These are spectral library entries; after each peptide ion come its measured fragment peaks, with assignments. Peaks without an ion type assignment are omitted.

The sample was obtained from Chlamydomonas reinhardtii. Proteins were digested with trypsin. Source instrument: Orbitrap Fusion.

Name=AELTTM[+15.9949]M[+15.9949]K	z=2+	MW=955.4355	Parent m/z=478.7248
# Product m/z, I(rel), Ion
173.092, 100, a2
201.087, 93, b2
294.148, 30, y2
542.232, 31, y4
579.280, 27, y5-CH4SO
643.279, 50, y5
692.365, 77, y6-CH4SO
756.363, 55, y6
Match probability: 99%

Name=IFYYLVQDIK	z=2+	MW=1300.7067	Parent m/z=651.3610
# Product m/z, I(rel), Ion
120.081, 35, immonium F
136.076, 17, immonium Y
147.113, 11, y1
233.165, 100, a2
244.092, 9, internal QD
260.197, 10, y2
261.160, 54, b2
299.138, 13, internal YY-CO
327.133, 15, internal YY
343.160, 7, internal VQD
424.223, 13, b3
440.217, 17, internal YYL
456.245, 11, internal LVQD
474.203, 8, internal FYY
503.282, 24, y4
587.287, 10, b4
602.350, 37, y5
715.435, 56, y6
878.497, 48, y7
1041.562, 89, y8
1188.628, 23, y9
Match probability: 99%

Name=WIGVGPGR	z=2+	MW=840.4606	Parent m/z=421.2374
# Product m/z, I(rel), Ion
143.118, 8, internal IG-CO
155.081, 1, internal GP
158.092, 2, y1-NH3
159.092, 23, immonium W
171.113, 5, internal IG
175.119, 5, y1
214.118, 1, internal GVG
254.150, 2, internal VGP
272.176, 49, a2
300.170, 5, b2
312.166, 5, y3-NH3
329.193, 5, y3
357.192, 3, b3
369.188, 11, y4-NH3
386.214, 19, y4
412.724, 6, parent-NH3 2+
485.283, 9, y5
525.278, 5, y6-NH3
542.304, 100, y6
655.388, 21, y7
Match probability: 99%

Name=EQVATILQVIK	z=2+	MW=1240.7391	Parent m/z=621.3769
# Product m/z, I(rel), Ion
147.113, 16, y1
240.098, 67, b2-H2O
241.082, 21, b2-NH3
242.150, 14, internal LQ
258.108, 59, b2
260.196, 22, y2
339.166, 53, b3-H2O
357.176, 15, b3
359.264, 14, y3
487.324, 23, y4
556.855, 15, y10 2+
600.408, 31, y5
713.491, 39, y6
814.541, 78, y7
885.577, 100, y8
984.645, 50, y9
Match probability: 99%

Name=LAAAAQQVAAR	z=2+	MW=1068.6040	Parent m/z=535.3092
# Product m/z, I(rel), Ion
86.097, 82, immonium L/I
101.071, 6, immonium Q
115.087, 13, internal AA-CO
143.082, 26, internal AA
157.133, 65, a2
175.119, 21, y1
185.128, 100, b2
200.103, 7, internal AQ
214.118, 18, internal AAA
246.157, 8, y2
256.166, 57, b3
285.157, 7, internal AAAA
317.193, 24, y3
327.203, 13, b4
363.695, 4, y7-NH3 2+
416.262, 25, y4
544.319, 37, y5
655.354, 8, y6-NH3
672.377, 63, y6
743.414, 83, y7
814.454, 63, y8
885.491, 69, y9
956.522, 17, y10
Match probability: 99%